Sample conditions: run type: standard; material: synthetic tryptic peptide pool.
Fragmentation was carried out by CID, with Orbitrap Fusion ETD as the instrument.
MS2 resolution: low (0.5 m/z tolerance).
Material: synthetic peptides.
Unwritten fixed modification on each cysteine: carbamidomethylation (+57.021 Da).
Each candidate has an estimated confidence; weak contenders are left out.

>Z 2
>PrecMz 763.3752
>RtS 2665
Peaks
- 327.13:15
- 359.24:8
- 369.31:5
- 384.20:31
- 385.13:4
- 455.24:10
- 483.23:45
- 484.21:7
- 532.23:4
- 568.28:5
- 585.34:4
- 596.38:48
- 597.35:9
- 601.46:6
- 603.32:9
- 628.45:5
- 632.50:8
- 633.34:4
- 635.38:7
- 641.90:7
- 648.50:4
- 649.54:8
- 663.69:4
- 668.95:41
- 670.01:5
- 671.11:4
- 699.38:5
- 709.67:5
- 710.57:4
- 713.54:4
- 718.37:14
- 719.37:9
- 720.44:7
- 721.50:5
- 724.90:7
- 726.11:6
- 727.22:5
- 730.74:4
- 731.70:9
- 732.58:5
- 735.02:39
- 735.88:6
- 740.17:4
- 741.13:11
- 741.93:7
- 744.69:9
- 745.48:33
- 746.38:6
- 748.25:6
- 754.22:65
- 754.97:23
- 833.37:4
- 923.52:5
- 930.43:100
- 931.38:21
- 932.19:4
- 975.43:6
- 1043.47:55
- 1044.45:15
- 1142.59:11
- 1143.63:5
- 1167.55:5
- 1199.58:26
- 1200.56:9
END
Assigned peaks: {"y3 +ALR": 359.24, "y5 +ED": 603.32, "y6 +D": 718.37, "y7 +D": 833.37, "y8 +P": 930.43, "y9 +L": 1043.47, "y10 +V": 1142.59, "y11 +G": 1199.58, "y12 2+ +H": 668.95, "b2 +(+42.01)-FH": 327.13, "b3 +G": 384.20, "b4 +V": 483.23, "b5 +L": 596.38, "b8 +PDD": 923.52, "b10 +ED": 1167.55, "y5-H2O": 585.34, "a4": 455.24, "a5": 568.28, "precursor-H2O 2+": 754.22, "b3 iso1": 385.13, "b4 iso1": 484.21, "b5 iso1": 597.35, "y8 iso1": 931.38, "y9 iso1": 1044.45, "y10 iso1": 1143.63, "y11 iso1": 1200.56}
Likeliest peptide: (+42.01)-FHGVLPDDEDALR
Certainty: probable
Other contenders: none
Modifications: acetylation on the N-terminus; Formula: C67H100N18O23; Calculated mass: 1524.7209 Da; Bond coverage: 9 of 12; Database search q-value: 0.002; Measured neutral mass: 1524.736 Da; Stretches of unproven order: E9-D10, A11-R13